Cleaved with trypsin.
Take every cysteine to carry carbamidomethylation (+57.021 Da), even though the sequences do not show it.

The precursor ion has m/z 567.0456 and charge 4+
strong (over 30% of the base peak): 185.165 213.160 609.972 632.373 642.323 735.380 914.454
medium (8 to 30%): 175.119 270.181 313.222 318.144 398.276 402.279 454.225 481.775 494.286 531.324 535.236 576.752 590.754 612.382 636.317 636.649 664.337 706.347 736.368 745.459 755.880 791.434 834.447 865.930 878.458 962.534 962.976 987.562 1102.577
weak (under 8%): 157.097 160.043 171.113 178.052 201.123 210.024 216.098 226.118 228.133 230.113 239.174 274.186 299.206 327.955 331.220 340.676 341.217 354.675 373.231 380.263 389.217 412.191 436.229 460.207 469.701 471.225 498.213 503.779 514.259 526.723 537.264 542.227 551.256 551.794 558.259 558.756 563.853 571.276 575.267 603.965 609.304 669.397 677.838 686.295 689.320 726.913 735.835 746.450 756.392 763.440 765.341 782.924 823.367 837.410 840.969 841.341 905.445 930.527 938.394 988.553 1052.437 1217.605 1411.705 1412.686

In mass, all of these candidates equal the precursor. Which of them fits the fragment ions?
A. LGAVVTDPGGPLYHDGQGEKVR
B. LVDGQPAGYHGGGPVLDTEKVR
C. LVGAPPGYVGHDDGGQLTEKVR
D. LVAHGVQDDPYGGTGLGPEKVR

It is C, LVGAPPGYVGHDDGGQLTEKVR.

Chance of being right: 99%
Peak assignments:
157.097: int. VG
175.119: y1
185.165: a2
213.160: b2
226.118: int. GAP
228.133: int. VGA
270.181: b3
274.186: y2
313.222: a4
318.144: int. PGY
341.217: b4
373.231: y6(2+)
402.279: y3
494.286: y9(2+)
531.324: y4
551.794: y10(2+)
609.304: y11(2+)
609.972: y17(3+)
632.373: y5
642.323: y18(3+)
677.838: y12(2+)
706.347: y13(2+)
745.459: y6
755.880: y14(2+)
837.410: y15(2+)
865.930: y16(2+)
905.445: y17-18(2+)
914.454: y17(2+)
930.527: y8
962.976: y18(2+)
987.562: y9
1102.577: y10
1217.605: y11
1411.705: y13